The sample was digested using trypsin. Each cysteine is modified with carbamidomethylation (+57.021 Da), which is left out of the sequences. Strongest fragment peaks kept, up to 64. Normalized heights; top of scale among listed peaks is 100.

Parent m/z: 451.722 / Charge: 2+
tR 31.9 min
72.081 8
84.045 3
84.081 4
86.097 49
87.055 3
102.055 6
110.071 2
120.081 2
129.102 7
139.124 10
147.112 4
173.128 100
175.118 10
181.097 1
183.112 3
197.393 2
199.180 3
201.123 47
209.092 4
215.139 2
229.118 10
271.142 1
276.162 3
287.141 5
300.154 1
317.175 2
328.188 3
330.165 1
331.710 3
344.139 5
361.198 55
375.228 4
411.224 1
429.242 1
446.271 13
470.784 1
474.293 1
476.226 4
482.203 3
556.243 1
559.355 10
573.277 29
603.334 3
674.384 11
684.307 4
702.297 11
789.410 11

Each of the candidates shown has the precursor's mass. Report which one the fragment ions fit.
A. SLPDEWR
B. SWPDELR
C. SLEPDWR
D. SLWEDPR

C, that is, SLEPDWR. Match counts for b and y ions: 3 for A, 1 for B, 7 for C and 2 for D.

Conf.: 99%
Peak assignments:
84.045 imm. E-H2O
86.097 imm. L/I
102.055 imm. E
173.128 a2
175.118 y1
183.112 b2-H2O
201.123 b2
287.141 y4^2
330.165 b3
361.198 y2
476.226 y3
573.277 y4
684.307 y5-H2O